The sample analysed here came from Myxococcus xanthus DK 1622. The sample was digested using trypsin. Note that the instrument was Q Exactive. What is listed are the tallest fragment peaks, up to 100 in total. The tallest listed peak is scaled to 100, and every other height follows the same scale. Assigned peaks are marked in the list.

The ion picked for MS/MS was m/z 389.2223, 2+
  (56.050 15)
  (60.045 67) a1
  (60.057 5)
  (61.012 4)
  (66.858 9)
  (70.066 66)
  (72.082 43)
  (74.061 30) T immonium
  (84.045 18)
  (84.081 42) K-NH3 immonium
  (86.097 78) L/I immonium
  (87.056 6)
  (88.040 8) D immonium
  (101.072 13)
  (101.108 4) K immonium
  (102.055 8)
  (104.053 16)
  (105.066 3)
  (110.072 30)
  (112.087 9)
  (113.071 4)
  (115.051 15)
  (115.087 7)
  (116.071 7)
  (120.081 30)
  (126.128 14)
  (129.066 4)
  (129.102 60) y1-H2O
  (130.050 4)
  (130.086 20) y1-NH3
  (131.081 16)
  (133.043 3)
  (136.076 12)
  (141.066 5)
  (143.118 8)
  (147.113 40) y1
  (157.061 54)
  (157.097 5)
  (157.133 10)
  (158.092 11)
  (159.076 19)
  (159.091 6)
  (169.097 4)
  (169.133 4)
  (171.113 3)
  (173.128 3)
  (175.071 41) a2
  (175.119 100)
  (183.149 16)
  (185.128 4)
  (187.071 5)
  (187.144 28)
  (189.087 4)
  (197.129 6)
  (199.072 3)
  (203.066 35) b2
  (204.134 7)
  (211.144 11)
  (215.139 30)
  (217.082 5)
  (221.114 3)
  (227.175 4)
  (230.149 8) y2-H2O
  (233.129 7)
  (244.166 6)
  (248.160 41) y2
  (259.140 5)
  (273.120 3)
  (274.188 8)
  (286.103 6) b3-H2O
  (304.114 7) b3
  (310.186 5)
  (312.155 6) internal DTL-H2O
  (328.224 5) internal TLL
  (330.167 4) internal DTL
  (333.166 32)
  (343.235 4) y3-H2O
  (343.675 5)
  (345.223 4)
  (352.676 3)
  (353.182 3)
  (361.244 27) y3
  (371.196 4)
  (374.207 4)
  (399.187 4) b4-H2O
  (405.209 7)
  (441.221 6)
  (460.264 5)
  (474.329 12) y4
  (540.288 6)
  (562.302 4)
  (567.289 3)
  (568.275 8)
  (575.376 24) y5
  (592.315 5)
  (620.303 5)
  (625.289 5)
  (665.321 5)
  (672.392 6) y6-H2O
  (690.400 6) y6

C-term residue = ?
Residue: lysine (K).

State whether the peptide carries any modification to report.
Nope.

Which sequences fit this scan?
SDTLLTK
Confidence in the match: firm

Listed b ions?
b2 and b3.

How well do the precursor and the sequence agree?
With a calculated m/z of 389.2213, the error comes to +2.7 ppm.

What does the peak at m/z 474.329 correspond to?
The identity of the m/z 474.329 peak is y4: the last 4 residues (LLTK), charge 1+.